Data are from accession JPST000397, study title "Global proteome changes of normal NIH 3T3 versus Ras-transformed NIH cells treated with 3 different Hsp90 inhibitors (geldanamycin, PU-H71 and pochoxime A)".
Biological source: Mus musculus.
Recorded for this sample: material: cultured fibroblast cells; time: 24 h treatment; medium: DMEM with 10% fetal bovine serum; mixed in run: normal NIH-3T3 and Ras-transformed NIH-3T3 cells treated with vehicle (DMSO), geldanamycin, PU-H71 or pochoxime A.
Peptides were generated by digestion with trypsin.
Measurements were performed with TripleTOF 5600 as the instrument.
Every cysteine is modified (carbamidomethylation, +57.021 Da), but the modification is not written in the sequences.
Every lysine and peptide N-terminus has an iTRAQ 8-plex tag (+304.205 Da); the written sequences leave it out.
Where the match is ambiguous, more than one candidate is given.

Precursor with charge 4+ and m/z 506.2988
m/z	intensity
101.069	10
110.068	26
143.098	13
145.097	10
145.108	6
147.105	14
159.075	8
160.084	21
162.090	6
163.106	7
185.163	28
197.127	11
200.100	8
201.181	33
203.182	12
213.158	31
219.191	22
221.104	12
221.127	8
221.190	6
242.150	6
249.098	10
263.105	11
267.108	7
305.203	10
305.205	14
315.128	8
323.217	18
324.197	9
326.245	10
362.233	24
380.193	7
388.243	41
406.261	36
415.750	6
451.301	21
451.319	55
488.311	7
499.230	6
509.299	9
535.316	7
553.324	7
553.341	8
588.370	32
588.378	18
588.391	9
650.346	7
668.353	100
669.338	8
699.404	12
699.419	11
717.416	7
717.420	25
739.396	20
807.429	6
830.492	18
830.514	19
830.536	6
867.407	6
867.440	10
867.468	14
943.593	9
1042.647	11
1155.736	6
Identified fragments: 668.35 b3, 451.32 y1, 406.26 b1, 110.07 H immonium, 717.42 y3, 739.40 b4, 830.51 y4, 588.38 y2, 699.40 y3-H2O, 1042.65 y6, 867.44 b5, 101.07 Q immonium, 326.25 internal IVI, 943.59 y5, 315.13 internal DAQ, 553.32 b2, 380.19 internal IEH, 650.35 b3-H2O, 535.32 b2-H2O, 415.75 y4^2, 1155.74 y7
Call: TFDAQIVIIEHK
Assignment confidence: 99%
Modifications: only the fixed ones | Elemental formula: C79[13C]14H152N22[15N]2O25 | Monoisotopic mass: 2021.1771 Da | Bonds covered: 11 of 11 | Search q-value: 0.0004 | Protein's organism: Mus musculus | Neutral mass: 2021.166 Da